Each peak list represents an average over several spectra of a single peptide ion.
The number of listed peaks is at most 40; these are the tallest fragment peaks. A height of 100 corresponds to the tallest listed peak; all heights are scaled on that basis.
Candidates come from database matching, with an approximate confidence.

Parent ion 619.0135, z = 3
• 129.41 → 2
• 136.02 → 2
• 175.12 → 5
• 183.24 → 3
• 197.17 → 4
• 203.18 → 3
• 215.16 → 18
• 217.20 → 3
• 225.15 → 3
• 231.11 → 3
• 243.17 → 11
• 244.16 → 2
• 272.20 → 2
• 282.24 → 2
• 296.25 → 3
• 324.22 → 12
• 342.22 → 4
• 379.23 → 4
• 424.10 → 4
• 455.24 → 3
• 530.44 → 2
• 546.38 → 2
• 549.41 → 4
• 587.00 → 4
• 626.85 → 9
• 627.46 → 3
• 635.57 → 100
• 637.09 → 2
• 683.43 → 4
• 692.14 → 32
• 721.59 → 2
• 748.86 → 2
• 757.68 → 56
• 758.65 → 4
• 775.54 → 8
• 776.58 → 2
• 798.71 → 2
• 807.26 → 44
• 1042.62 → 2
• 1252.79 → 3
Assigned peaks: 175.12 (y1+), 549.41 (y4+), 775.54 (y6+), 530.44 (y8++), 587.00 (y9++), 635.57 (y10++), 692.14 (y11++), 757.68 (y12++), 807.26 (y13++), 243.17 (b2+), 342.22 (b3+), 683.43 (b6+), 272.20 (y2-NH3+), 1042.62 (y8-NH3+), 1252.79 (y10-NH3+), 225.15 (b2-H2O+), 324.22 (b3-H2O+), 455.24 (b4-H2O+), 215.16 (a2+), 626.85 (y10-NH3++ or y10-H2O++), 776.58 (y6+ iso1)
Proposed sequence: ELVMLPLQRPELFNR - very high
Monoisotopic mass: 1854.0186 Da | Order not shown by the fragments: E1-L2, Q8-R9, P10-E11, L12-N14

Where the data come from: Material from Zea mays was analysed. The experiment used HCD for fragmentation. Fragment m/z values are accurate only to about 0.5.